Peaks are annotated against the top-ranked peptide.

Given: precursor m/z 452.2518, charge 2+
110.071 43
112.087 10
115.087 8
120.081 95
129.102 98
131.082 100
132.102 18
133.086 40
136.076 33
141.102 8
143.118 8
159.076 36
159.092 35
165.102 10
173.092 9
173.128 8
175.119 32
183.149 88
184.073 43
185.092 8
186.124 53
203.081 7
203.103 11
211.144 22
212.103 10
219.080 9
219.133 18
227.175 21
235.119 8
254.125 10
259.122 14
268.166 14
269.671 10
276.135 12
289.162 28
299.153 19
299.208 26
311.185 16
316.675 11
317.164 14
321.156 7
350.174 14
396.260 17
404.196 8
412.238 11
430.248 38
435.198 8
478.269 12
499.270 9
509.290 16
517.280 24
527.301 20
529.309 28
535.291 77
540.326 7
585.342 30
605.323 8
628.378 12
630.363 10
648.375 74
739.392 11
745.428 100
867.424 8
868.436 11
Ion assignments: 132.10 (y1); 219.13 (y2); 350.17 (y3); 478.27 (y4); 535.29 (y5); 648.38 (y6); 745.43 (y7); 159.08 (b2); 517.28 (y5-H2O); 630.36 (y6-H2O); 131.08 (a2); 268.17 (int(PLG)); 299.21 (int(LGK)); 317.16 (int(GKM)); 396.26 (int(PLGK)); 404.20 (int(GKMS)); 430.25 (int(LGKM)); 527.30 (int(PLGKM))
Assignment: SAPLGKMSL (confidence 0.99)
Formula: C39H70N10O12S
Calculated mass: 902.4895 Da
Matched intensity: 38%
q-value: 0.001
Residues whose order the peaks leave open: S1-A2

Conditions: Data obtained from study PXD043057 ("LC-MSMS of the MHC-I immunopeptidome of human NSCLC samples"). The sample was obtained from Homo sapiens. The sample: material: lung tumor tissue; clinical group: non-small cell lung carcinoma; extract: MHC class I immunoprecipitation (W6/32), eluted peptides. The peptides were not produced by a protease digestion step. Tandem mass spectra were obtained on orbitrap.